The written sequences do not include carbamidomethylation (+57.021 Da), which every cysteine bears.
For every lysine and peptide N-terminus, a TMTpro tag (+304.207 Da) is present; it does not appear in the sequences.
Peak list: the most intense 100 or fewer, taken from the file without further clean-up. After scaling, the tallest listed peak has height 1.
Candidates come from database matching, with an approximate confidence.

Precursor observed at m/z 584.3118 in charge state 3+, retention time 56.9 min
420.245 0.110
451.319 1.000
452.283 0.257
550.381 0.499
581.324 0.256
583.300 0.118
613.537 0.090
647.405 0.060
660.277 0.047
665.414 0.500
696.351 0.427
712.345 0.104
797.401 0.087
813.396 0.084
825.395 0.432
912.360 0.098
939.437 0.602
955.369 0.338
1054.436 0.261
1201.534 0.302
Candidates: {"FEDENFDVK": "high, 99%"}
Modifications: only the fixed ones
Monoisotopic mass: 1749.9071 Da
Error: +3.7 ppm
Matched intensity: 69%
Backbone bonds with an ion: 8 of 8
Labelled peaks: 451.32 (y1), 939.44 (b5), 665.41 (y3), 825.40 (b4), 696.35 (b3), 1201.53 (b7), 452.28 (b1), 581.32 (b2), 797.40 (a4), 647.41 (y3-18)

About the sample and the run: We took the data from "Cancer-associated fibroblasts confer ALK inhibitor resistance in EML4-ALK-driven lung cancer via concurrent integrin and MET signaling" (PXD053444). Sample organism: Homo sapiens. Sample conditions: run type: fraction series; extract: whole proteome (no phospho-enrichment); tmt channels: vehicle (DMSO) or ALK inhibitor (AL1), monoculture or coculture with fibroblasts, 4 replicates each; fraction: 09. Proteolysis: trypsin. Instrument used: Q Exactive.